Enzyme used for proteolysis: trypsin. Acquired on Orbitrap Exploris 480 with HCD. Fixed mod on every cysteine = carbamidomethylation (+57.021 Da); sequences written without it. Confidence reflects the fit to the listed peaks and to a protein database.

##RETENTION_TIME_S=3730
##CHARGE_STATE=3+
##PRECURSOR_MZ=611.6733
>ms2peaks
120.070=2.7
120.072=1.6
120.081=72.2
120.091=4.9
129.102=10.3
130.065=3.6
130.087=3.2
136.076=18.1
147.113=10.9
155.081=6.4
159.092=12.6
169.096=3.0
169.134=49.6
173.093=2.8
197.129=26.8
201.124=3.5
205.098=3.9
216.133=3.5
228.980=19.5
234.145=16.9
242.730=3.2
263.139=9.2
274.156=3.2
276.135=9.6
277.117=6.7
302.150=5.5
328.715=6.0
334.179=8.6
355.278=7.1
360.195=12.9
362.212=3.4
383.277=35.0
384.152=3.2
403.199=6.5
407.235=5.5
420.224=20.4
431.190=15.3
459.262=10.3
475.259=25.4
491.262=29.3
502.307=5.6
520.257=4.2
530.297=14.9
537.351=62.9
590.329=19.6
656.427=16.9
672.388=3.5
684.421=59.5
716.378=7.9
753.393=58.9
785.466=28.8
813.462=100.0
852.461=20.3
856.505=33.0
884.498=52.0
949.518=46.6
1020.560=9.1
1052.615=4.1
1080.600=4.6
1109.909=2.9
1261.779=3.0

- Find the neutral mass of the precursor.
  Result 1831.998 Da; calc: (m/z − 1.00728) × 3.

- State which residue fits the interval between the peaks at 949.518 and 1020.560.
  Spacing 71.042 -> alanine (A), residue mass 71.037.

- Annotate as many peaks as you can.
  * 120.081 = F immonium
* 129.102 = y1-H2O
* 130.087 = y1-NH3
* 136.076 = Y immonium
* 147.113 = y1
* 155.081 = int. PG
* 159.092 = W immonium
* 169.096 = int. AP
* 169.134 = int. PV-CO
* 197.129 = int. PV
* 205.098 = int. GF
* 216.133 = y2-H2O
* 234.145 = y2
* 263.139 = int. VY
* 277.117 = int. FE
* 302.150 = int. PGF
* 334.179 = int. YVA
* 355.278 = a3
* 360.195 = int. PVY
* 383.277 = b3
* 403.199 = y3-NH3
* 407.235 = b7++
* 420.224 = y3
* 431.190 = int. PGFE
* 459.262 = int. PVYV
* 475.259 = y8++
* 491.262 = y4
* 520.257 = int. YVAW
* 530.297 = int. PVYVA
* 537.351 = b5
* 590.329 = y5
* 656.427 = a6
* 684.421 = b6
* 716.378 = int. PVYVAW
* 753.393 = y6
* 785.466 = a7
* 813.462 = b7
* 852.461 = y7
* 856.505 = a8
* 884.498 = b8
* 949.518 = y8
* 1020.560 = y9

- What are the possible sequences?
  RLIPGFEAPVYVAWSK (prob. 99%)

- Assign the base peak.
  Ion: b7. m/z: 813.462. Corresponds to the first 7 residues (RLIPGFE), charge 1+.

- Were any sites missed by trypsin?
  1, C-terminal to R1.